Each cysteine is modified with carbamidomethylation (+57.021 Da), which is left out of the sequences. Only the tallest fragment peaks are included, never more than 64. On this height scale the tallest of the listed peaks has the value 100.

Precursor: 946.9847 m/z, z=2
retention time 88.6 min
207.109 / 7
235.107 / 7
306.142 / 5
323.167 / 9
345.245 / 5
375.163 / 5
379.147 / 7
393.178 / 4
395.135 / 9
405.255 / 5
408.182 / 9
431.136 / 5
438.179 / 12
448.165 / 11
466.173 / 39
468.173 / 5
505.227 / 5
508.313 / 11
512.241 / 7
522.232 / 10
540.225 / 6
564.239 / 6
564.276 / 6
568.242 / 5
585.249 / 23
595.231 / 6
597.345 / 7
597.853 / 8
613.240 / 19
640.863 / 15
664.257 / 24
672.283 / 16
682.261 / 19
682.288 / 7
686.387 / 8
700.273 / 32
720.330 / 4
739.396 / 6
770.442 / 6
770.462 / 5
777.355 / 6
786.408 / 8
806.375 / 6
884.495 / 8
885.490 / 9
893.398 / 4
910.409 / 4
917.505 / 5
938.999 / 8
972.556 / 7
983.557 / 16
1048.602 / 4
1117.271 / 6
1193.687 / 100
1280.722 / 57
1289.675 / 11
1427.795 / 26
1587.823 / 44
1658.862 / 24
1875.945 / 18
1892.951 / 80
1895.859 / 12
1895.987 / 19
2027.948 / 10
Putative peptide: SFACFSPIVNYVYVVK (near certain, 99%)
Modified residues: only the fixed ones; Error: +0.3 ppm; Share of listed intensity explained: 68%; Bond coverage: 10 of 15; Precursor neutral mass: 1891.955 Da
Ion assignments: 235.107 [b2] | 306.142 [b3] | 345.245 [y3] | 395.135 [internal CFS] | 438.179 [a4] | 448.165 [b4-H2O] | 466.173 [b4] | 508.313 [y4] | 585.249 [a5] | 595.231 [b5-H2O] | 597.345 [y10 2+] | 613.240 [b5] | 640.863 [y11 2+] | 672.283 [a6] | 682.261 [b6-H2O] | 686.387 [internal PIVNYV] | 700.273 [b6] | 770.442 [y6] | 884.495 [y7] | 910.409 [b8] | 983.557 [y8] | 1193.687 [y10] | 1280.722 [y11] | 1427.795 [y12] | 1587.823 [y13] | 1658.862 [y14] | 1892.951 [p]

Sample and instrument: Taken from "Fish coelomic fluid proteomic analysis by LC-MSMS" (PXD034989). Proteins were digested with trypsin. The peptides were measured on timsTOF Pro.